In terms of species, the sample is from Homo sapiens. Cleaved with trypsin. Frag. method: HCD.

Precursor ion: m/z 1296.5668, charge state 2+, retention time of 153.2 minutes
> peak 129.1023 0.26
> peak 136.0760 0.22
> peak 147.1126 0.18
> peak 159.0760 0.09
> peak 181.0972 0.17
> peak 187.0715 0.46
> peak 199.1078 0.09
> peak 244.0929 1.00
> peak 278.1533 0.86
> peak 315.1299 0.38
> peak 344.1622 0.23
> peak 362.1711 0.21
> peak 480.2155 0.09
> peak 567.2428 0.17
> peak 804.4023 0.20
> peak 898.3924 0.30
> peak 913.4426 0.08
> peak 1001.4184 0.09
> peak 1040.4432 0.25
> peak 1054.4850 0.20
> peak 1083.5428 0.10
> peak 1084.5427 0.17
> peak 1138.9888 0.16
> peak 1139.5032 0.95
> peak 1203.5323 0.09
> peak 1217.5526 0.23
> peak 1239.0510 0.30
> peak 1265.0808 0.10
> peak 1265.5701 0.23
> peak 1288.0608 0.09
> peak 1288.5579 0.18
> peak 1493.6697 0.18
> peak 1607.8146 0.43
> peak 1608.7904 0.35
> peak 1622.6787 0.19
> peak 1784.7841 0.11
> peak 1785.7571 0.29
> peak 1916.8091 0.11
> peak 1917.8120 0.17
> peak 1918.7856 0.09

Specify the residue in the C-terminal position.
K = lysine.

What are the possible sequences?
DAGAPTYMYEFQ[Deamidated]YRPSFSSDMK - 0.90

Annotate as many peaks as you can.
mz,ion
129.1023,y1-18
136.0760,imm. Y
147.1126,y1
159.0760,a2
181.0972,internal PT-18
187.0715,b2
199.1078,internal PT
244.0929,b3
278.1533,y2
315.1299,b4
344.1622,internal PTY-18
362.1711,internal PTY
480.2155,y4
567.2428,y5
898.3924,y8
1040.4432,y16^2
1054.4850,y9
1139.5032,y18^2
1203.5323,y20^2
1217.5526,y10
1239.0510,y21^2
1288.0608,precursor-17^2
1288.5579,precursor-17^2 iso1
1493.6697,y12
1785.7571,y14
1916.8091,y15
1917.8120,y15 iso1

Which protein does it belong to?
Liver carboxylesterase 1 (CES1, P23141), residues 439 to 460.

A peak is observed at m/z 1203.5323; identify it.
At m/z 1203.5323: y20^2, corresponding to the last 20 residues (GAPTYMYEFQYRPSFSSDMK), charge 2+.

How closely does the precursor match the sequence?
Calculated m/z 1296.5565 implies an error of +7.9 ppm.

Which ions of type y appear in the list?
y1, y2, y4, y5, y8, y9, y10, y12, y14, y15, y16, y18, y20 and y21.